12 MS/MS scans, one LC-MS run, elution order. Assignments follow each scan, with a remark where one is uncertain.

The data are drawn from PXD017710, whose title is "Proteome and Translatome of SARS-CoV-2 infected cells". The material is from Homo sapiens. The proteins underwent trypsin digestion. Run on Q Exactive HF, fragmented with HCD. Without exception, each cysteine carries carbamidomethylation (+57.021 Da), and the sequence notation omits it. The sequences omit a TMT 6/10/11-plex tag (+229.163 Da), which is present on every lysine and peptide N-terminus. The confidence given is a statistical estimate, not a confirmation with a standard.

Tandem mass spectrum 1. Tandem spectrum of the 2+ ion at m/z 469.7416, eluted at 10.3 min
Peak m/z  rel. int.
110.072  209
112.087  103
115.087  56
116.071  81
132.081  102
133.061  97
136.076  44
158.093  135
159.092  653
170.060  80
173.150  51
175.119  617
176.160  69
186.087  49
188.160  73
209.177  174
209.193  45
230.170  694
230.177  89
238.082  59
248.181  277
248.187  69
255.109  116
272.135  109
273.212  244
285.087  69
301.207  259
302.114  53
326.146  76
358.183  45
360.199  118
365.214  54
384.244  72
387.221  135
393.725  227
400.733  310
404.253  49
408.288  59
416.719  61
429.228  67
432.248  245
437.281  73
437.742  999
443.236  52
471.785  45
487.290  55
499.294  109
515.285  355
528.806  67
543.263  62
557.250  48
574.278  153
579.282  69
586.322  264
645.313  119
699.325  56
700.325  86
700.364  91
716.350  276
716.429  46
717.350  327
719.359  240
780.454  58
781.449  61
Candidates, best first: unknown
Precursor neutral mass: 937.469 Da

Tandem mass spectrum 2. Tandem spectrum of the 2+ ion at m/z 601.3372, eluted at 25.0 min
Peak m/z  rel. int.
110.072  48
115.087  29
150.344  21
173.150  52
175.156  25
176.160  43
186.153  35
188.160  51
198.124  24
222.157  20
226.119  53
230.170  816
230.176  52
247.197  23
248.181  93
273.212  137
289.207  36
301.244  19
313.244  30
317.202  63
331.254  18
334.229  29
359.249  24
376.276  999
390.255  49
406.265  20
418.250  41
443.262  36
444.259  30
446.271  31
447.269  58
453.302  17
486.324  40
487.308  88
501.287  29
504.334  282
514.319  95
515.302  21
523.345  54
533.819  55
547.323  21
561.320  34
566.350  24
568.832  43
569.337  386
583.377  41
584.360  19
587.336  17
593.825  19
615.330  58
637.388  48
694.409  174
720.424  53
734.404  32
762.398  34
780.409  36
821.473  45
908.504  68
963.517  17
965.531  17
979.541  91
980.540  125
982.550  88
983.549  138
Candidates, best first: none found
Precursor neutral mass: 1200.660 Da

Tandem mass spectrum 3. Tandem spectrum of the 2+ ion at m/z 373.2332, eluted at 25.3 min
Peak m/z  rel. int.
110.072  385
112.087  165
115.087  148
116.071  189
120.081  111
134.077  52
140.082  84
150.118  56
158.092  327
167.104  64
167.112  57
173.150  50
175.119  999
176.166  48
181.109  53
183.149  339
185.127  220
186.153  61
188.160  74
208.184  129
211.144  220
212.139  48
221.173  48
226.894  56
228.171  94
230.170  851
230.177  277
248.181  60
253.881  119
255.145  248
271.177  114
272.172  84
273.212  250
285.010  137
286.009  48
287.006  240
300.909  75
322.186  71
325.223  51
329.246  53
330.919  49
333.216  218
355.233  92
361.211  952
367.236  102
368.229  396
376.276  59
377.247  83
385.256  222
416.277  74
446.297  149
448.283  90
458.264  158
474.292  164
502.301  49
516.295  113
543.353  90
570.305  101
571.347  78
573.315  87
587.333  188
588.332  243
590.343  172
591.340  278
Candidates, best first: not identified
Precursor neutral mass: 744.452 Da

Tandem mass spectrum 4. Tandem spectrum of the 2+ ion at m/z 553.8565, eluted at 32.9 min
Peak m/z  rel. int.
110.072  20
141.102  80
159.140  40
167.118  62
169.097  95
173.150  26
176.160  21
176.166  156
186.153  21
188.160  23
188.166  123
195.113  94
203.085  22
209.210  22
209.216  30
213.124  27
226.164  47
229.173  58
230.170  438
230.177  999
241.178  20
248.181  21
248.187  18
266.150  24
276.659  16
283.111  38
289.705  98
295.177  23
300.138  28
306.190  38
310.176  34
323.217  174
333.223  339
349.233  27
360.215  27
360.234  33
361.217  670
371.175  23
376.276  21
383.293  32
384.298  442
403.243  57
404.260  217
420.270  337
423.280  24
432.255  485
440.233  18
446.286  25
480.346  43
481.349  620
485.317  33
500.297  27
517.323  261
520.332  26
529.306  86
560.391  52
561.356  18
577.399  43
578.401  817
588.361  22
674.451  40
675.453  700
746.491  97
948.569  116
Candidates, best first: no confident match
Precursor neutral mass: 1105.698 Da

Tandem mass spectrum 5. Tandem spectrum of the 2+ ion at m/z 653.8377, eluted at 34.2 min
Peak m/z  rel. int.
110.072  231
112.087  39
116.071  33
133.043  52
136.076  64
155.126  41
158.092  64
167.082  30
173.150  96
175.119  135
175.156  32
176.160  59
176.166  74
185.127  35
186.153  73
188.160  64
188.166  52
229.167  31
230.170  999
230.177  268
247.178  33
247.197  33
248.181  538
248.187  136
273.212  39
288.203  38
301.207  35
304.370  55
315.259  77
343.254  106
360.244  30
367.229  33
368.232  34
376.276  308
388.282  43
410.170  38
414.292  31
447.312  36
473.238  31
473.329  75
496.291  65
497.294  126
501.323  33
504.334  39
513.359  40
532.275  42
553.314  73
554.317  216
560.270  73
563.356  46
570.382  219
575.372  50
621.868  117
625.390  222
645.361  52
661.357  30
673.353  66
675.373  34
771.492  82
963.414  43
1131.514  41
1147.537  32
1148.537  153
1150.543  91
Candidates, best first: unknown
Precursor neutral mass: 1305.661 Da

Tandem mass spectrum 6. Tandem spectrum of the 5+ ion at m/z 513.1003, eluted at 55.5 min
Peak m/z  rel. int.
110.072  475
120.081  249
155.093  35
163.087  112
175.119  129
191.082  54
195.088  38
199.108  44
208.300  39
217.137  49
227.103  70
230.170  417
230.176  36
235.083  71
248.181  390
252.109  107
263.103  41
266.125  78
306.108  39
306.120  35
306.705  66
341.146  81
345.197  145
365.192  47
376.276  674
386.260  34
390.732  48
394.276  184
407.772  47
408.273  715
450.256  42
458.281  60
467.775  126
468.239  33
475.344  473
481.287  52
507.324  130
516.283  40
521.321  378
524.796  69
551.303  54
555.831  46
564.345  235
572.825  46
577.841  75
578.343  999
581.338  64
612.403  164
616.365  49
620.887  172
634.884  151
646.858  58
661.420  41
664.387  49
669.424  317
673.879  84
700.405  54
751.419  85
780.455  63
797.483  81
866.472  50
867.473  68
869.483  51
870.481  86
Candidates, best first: unidentified
Precursor neutral mass: 2560.465 Da

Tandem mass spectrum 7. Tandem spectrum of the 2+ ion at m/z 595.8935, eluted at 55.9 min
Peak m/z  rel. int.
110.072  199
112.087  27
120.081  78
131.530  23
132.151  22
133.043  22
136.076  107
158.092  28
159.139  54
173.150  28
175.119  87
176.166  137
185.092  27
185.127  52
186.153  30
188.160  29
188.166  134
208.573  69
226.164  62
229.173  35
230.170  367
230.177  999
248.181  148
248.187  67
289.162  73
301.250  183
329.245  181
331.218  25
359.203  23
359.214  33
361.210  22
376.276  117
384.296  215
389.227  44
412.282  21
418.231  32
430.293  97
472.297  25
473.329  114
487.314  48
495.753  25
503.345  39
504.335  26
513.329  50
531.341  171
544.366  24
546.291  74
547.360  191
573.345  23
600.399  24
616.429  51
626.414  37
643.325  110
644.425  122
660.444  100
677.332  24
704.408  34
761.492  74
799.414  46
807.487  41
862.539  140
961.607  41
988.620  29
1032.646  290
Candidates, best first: unidentified
Precursor neutral mass: 1189.772 Da

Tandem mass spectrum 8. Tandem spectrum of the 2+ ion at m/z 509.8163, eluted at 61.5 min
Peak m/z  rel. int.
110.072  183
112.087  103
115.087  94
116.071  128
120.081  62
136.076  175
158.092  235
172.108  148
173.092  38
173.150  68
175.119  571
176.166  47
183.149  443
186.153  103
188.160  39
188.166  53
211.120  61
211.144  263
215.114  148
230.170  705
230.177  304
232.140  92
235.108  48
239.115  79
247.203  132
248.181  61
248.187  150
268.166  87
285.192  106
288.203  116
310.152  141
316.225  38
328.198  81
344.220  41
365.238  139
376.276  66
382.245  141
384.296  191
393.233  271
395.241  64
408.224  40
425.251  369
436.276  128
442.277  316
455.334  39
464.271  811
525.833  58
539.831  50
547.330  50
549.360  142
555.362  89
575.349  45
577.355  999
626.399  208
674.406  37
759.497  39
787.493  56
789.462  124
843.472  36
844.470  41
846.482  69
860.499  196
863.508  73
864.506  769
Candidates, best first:
  FTVPGLR: 45%
  other: 55%
Precursor neutral mass: 1017.618 Da
Annotated peaks:
  175.12 y1
  288.20 y2
  442.28 y4
  577.36 b3
  674.41 b4
  158.09 y1-NH3
  328.20 y3-NH3
  425.25 y4-NH3
  549.36 a3
  268.17 int(PGL)
  112.09 imm R-NH3
  120.08 imm F
  230.17 intact tag

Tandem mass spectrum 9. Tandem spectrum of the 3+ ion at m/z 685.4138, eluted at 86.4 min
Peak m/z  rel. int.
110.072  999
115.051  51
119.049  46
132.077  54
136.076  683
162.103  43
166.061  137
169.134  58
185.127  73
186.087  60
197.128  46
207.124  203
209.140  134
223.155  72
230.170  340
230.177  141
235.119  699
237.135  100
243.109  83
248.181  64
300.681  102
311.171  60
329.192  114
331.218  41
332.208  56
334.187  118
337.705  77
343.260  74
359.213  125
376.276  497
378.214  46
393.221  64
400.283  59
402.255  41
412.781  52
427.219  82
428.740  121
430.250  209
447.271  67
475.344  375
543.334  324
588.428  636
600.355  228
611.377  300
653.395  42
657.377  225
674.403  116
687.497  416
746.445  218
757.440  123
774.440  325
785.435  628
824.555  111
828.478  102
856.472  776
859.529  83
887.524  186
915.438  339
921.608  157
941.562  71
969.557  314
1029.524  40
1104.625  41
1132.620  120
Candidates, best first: unknown
Precursor neutral mass: 2053.220 Da

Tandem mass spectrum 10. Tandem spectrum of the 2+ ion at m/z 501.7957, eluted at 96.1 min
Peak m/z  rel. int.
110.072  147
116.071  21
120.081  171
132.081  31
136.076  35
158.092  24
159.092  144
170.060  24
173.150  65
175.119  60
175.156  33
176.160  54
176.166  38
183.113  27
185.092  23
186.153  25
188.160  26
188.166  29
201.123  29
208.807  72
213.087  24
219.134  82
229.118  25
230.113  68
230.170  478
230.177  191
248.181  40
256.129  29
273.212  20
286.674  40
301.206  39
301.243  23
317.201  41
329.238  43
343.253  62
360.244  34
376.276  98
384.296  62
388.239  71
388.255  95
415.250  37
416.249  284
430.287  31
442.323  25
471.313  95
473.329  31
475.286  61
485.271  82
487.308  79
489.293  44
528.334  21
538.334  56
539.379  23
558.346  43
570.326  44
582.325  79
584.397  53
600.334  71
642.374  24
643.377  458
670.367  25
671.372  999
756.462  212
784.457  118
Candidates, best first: no confident match
Precursor neutral mass: 1001.577 Da

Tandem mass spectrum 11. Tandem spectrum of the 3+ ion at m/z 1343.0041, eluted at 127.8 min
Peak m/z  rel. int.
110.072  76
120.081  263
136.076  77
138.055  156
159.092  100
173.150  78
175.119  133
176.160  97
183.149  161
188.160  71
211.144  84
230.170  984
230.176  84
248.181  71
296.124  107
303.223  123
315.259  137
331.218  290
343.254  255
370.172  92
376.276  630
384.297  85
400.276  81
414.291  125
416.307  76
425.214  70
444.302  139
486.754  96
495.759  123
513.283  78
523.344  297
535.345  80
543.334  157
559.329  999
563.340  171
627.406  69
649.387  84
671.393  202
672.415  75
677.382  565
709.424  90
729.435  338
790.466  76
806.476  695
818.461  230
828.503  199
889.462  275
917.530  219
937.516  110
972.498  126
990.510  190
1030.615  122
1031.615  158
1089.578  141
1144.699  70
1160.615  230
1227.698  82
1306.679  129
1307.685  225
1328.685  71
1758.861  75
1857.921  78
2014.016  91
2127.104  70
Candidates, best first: unidentified
Precursor neutral mass: 4025.990 Da

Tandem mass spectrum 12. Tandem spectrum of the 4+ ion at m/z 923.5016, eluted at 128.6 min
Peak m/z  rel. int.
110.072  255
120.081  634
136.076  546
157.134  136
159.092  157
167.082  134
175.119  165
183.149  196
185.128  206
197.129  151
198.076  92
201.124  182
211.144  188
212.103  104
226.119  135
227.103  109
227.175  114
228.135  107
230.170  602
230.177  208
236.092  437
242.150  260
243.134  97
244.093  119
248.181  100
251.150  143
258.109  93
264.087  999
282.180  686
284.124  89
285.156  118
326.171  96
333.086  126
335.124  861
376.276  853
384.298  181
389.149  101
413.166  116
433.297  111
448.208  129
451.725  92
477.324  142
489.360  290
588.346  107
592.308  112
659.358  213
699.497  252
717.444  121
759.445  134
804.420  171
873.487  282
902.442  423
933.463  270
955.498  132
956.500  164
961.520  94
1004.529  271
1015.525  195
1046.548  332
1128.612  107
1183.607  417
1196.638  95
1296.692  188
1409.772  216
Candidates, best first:
  TSLLDNMIGVGDMVLLEPLNEETFINNLK: 60%
  other: 40%
Precursor neutral mass: 3689.977 Da
Annotated peaks:
  376.28 y1
  489.36 y2
  717.44 y4
  759.45 b5
  873.49 b6
  1004.53 b7
  120.08 imm F
  230.17 intact tag